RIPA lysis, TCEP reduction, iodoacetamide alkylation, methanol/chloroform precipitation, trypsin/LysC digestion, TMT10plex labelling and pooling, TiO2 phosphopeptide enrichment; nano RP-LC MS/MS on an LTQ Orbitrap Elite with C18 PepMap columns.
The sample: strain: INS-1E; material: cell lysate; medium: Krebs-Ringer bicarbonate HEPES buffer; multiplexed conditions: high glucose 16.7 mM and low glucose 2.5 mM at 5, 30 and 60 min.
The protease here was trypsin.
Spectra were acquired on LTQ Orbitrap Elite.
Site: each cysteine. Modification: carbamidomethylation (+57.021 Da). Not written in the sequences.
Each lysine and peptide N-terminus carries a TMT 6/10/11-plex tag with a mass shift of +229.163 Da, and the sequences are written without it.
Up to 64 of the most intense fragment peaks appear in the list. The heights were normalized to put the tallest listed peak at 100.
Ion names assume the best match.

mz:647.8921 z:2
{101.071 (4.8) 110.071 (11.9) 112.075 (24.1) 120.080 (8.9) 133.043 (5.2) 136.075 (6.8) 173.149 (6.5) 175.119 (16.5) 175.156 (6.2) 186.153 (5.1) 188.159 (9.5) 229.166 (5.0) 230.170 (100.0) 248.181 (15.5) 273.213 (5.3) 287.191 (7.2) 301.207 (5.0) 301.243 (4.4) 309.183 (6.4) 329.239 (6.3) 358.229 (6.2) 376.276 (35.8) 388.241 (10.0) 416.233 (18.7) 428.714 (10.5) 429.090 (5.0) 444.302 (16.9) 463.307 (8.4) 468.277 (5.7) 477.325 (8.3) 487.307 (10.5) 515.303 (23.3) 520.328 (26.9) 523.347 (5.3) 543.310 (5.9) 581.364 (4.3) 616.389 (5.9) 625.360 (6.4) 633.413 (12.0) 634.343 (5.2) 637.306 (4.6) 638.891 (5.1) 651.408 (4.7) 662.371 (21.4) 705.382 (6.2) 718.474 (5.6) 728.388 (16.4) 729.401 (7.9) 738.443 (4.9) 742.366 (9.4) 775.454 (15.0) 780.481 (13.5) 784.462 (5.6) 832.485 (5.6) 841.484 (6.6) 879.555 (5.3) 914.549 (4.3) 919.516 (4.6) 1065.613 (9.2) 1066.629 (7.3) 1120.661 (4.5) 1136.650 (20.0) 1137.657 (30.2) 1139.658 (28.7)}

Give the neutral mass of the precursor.
1293.770 Da [(m/z − 1.00728) × 2].

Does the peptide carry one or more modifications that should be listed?
No, there is none to report.

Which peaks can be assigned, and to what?
mz,ion
376.276,y1 +K
463.307,y2 +S
520.328,y3 +G
633.413,y4 +I
780.481,y5 +F
879.555,y6 +V
287.191,b1 +G
416.233,b2 +E
515.303,b3 +V
662.371,b4 +F
775.454,b5 +I
919.516,b7 +GS
616.389,y4-NH3
388.241,a2
487.307,a3
638.891,prec-H2O(2+)
120.080,immonium F
230.170,whole tag

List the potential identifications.
1. GEVFIGSK	99%

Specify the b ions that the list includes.
b1, b2, b3, b4, b5 and b7.

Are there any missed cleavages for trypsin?
No missed sites.

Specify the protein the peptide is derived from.
ArfGAP with dual PH domains 1 (Adap1, A0A8I5ZRW6), residues 345 to 352 (not unique: other genes encoding it, 2).

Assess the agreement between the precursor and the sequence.
Referenced to the computed m/z of 647.8922, the error is -0.1 ppm.